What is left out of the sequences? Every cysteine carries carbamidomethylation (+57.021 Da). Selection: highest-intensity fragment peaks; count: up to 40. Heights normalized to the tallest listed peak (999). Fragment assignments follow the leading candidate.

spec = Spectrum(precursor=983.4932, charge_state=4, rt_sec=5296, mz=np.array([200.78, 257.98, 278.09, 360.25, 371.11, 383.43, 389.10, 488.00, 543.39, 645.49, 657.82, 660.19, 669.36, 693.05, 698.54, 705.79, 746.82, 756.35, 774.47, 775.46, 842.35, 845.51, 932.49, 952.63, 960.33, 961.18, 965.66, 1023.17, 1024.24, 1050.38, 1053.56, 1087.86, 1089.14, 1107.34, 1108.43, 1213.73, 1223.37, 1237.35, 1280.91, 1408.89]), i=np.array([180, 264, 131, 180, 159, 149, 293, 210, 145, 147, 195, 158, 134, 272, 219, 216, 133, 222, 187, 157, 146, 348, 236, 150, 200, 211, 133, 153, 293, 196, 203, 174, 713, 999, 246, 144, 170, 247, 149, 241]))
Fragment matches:
b20^2+ 1107.34
y8 845.51
b22^2+ 1237.35
y9 932.49
y7-H2O 756.35
b29^3+ 1053.56
y7 774.47
y3 360.25
b18^2+ 1023.17
y6 645.49
y12-H2O 1213.73
b17^2+ 965.66
Interpretation: LFEQGSHVNEGDVLYKIDPAPYQVDLASAEATLANR (90%)
Mods: none | Molecular formula: C174H268N46O58 | Theoretical neutral mass: 3929.9436 Da | Error: +0.0 ppm | Intensity explained: 35% | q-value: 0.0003 | Measured neutral mass: 3929.944 Da | Order not shown by the fragments: L1-I17, P19-A20, P21-Y22, Q23-A27, A31-L33, A34-R36

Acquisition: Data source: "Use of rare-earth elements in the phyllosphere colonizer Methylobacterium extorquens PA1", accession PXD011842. Sample organism: Methylorubrum extorquens PA1. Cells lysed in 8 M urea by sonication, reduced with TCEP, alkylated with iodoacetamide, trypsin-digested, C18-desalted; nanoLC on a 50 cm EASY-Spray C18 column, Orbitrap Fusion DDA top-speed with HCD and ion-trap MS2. Sample conditions: strain: PA1; material: bacterial cells. Proteins were digested with trypsin. Fragment spectra were generated by HCD and measured on Orbitrap Fusion. Fragments were measured at unit resolution, so match them within 0.5 m/z.